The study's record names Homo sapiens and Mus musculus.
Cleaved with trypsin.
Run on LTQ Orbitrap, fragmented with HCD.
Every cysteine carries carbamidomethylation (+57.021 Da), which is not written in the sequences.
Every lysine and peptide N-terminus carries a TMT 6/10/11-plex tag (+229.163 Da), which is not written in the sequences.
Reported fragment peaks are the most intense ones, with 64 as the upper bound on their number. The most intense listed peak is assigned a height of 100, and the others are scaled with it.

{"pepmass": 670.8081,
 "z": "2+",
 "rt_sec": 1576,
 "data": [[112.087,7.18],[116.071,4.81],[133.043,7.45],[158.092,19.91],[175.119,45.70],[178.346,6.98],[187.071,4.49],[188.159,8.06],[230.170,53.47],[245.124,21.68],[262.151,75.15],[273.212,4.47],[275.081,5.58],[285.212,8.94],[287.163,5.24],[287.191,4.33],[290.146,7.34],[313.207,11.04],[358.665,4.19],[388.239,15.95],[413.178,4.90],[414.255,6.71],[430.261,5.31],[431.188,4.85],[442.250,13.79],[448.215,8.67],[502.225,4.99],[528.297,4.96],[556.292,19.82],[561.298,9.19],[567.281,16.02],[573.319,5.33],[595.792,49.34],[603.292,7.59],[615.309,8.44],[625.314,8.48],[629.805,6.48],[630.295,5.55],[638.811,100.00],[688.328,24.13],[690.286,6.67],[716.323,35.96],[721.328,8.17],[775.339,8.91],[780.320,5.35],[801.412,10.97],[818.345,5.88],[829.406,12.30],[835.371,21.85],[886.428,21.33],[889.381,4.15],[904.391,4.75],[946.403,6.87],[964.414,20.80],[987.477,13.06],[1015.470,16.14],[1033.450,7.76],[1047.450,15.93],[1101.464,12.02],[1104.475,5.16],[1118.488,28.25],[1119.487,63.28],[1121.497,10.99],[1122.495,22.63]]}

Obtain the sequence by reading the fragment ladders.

Neutral mass 1339.602 Da (precursor m/z 670.8081, 2+).

The y ions, taken from the C-terminus, build up from water plus a proton (19.018):
y1 175.119: +156.101 = R
y2 262.151: +87.032 = S
y ion 448.215: +186.064 = perhaps W, or A + D, or E + G (order unknown)
y ion 561.298: +113.083 = L/I
y ion 721.328: +160.030 = C(+57.02)
y ion 835.371: +114.043 = N
y ion 964.414: +129.043 = E
From the last y ion up to MH+: 376.19 = M(+15.99) with the terminal +229.16

Sequence with mass gaps: M[Oxidation]ENCL[186.064]SR. I and L are not distinguished.

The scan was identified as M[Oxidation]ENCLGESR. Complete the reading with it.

- GE: calculated 186.064, observed 186.064
The whole peptide comes to 1339.606 Da, against 1339.602 measured.

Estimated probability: 0.99
Peak assignments:
ion	m/z
Imm-R-17	112.09
Imm-C(cam)	133.04
y1-17	158.09
y1	175.12
tag ion	230.17
y2-17	245.12
y2	262.15
y4-17	431.19
b2-64	442.25
y4	448.22
b3-64	556.29
y5	561.30
parent-64^2	638.81
b4-64	716.32
y6	721.33
b4	780.32
y7-17	818.35
b5-64	829.41
y7	835.37
b6-64	886.43
y8-18	946.40
y8	964.41
b7-64	1015.47